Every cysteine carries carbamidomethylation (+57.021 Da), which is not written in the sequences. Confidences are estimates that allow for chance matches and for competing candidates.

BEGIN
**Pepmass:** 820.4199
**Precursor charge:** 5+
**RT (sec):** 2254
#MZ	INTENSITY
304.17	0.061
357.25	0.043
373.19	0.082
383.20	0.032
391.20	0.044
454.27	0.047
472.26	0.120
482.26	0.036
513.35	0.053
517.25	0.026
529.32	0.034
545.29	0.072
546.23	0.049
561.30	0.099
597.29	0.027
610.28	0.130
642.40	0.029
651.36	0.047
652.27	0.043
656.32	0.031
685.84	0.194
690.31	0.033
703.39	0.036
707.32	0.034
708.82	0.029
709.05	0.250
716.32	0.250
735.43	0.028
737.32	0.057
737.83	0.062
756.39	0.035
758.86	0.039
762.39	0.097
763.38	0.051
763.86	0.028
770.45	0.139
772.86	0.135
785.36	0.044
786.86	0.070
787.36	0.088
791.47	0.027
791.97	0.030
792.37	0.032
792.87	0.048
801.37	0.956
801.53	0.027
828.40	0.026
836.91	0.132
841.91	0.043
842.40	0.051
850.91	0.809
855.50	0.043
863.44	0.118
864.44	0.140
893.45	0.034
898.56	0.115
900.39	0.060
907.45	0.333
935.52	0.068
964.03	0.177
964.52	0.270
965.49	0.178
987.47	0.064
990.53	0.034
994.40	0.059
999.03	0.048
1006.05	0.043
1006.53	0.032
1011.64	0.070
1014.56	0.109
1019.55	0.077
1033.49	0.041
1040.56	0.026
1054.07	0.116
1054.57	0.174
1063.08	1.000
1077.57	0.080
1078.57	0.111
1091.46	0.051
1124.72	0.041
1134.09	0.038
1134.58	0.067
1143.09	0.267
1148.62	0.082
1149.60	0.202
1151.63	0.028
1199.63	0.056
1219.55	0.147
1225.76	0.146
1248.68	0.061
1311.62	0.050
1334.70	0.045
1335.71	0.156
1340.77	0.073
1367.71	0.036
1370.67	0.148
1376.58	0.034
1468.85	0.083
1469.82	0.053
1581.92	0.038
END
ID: KPPDAGGCLHADPDLGVLCPTGCQLQDTLLKQERPIK - 0.99
Modifications: only the fixed ones; Error: +3.3 ppm; Share of listed intensity explained: 62%; Bonds covered: 22 of 36; Measured neutral mass: 4097.063 Da; Order not fixed by the main ion series: K1-H10, A11-D12, P13-D14, Q26-D27, P35-K37
Peak identities: 357.25 is y3, 373.19 is int VLC, 482.26 is int PDLGV, 513.35 is y4, 517.25 is b10 2+, 610.28 is b12 2+, 642.40 is y5, 707.32 is b14-H2O 2+, 709.05 is y18 3+, 716.32 is b14 2+, 762.39 is y19 3+, 763.86 is b15-H2O 2+, 770.45 is y6, 772.86 is b15 2+, 791.47 is y13 2+, 791.97 is y13 2+ M+1, 792.37 is b16-H2O 2+, 792.87 is b16-H2O 2+ M+1, 801.37 is b16 2+, 841.91 is b17-H2O 2+, 842.40 is b17-NH3 2+, 850.91 is b17 2+, 855.50 is y14 2+, 898.56 is y7, 907.45 is b18 2+, 935.52 is y15 2+, 964.03 is y16 2+, 987.47 is b19 2+, 1006.05 is y17-NH3 2+, 1011.64 is y8, 1014.56 is y17 2+, 1033.49 is b10, 1054.07 is y18-H2O 2+, 1054.57 is y18-NH3 2+, 1063.08 is y18 2+, 1124.72 is y9, 1134.09 is y19-H2O 2+, 1134.58 is y19-NH3 2+, 1143.09 is y19 2+, 1199.63 is y20 2+, 1219.55 is b12, 1225.76 is y10, 1468.85 is y12, 1581.92 is y13

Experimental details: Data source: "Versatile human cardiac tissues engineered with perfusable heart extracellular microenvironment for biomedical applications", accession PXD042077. The sample originates from Sus scrofa domesticus. Conditions of this sample: material: decellularized heart extracellular matrix hydrogel. Digested with trypsin. Fragmentation by HCD; spectra measured on Q Exactive HF.